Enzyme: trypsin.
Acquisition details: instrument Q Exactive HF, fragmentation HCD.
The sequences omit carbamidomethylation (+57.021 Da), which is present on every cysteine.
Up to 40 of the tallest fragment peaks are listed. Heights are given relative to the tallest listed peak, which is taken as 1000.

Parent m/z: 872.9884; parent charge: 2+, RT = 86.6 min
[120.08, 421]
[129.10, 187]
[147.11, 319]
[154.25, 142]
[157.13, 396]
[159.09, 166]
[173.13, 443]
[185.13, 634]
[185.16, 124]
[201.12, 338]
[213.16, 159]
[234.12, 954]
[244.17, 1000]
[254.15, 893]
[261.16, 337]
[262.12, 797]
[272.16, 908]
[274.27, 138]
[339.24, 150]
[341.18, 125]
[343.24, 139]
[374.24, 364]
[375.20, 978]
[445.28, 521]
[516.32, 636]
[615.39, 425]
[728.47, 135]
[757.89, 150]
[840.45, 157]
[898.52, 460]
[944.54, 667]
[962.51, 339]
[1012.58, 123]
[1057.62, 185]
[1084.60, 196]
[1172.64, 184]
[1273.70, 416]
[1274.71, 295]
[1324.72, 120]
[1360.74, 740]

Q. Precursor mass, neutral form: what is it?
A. 1743.962 Da [(m/z − 1.00728) × 2].

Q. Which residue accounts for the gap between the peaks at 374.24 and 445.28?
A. They sit 71.04 apart, and that matches alanine (A) (residue mass 71.04).

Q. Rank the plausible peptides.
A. LASLSTDLSEIVAALNK
Certainty: very high

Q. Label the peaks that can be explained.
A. y1 +K = 147.11 | y2 +N = 261.16 | y3 +L = 374.24 | y4 +A = 445.28 | y5 +A = 516.32 | y6 +V = 615.39 | y7 +I = 728.47 | y9 +SE = 944.54 | y10 +L = 1057.62 | y11 +D = 1172.64 | y12 +T = 1273.70 | y13 +S = 1360.74 | b2 +LA = 185.13 | b3 +S = 272.16 | y1-H2O = 129.10 | b3-H2O = 254.15 | a2 = 157.13 | a3 = 244.17 | int(SL-CO) = 173.13 | int(IV-CO) = 185.16 | int(SL) = 201.12 | int(IV) = 213.16

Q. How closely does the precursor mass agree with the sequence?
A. The expected m/z is 872.9882, making the error +0.2 ppm.

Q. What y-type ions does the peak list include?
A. y1, y2, y3, y4, y5, y6, y7, y9, y10, y11, y12 and y13.

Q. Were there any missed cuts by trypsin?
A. Zero missed sites.